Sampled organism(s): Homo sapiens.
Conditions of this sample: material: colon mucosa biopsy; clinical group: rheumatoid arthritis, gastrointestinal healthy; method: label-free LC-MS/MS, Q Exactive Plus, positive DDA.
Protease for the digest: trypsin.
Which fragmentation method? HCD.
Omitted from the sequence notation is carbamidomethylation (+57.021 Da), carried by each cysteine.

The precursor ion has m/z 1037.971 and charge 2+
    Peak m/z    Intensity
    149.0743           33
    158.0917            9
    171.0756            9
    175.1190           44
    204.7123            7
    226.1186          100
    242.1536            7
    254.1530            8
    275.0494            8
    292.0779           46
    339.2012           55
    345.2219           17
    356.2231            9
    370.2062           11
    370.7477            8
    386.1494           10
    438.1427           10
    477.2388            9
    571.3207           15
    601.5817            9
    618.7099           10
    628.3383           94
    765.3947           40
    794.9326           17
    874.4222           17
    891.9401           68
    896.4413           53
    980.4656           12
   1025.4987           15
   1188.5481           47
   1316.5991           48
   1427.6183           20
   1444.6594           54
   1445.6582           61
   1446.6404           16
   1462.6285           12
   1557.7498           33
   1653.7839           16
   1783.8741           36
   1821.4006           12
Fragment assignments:
internal PQ	226.1186
y(6)	628.3383
y(15) 2+	891.9401
y(12) isotope	1445.6582
internal PQL	339.2012
y(12)	1444.6594
y(8)	896.4413
y(11)	1316.5991
y(10)	1188.5481
b(2)	292.0779
y(1)	175.1190
y(7)	765.3947
y(13)	1557.7498
y(12)-NH3	1427.6183
y(3)	345.2219
y(9)	1025.4987
y(5)	571.3207
internal QLQ	370.2062
internal CPQ	386.1494
y(1)-NH3	158.0917
Assignment: MCPQLQQYEMHGPEGLR as its M+1 isotope
Confidence: good
Mods: only the fixed ones
Elemental formula: C87H136N26O27S3
Calculated monoisotopic mass: 2072.9230 Da
Explained intensity: 76%
Source protein: Alpha-2-macroglobulin (A2M, P01023)
Species: Homo sapiens
Precursor neutral mass: 2073.927 Da (M+1 peak)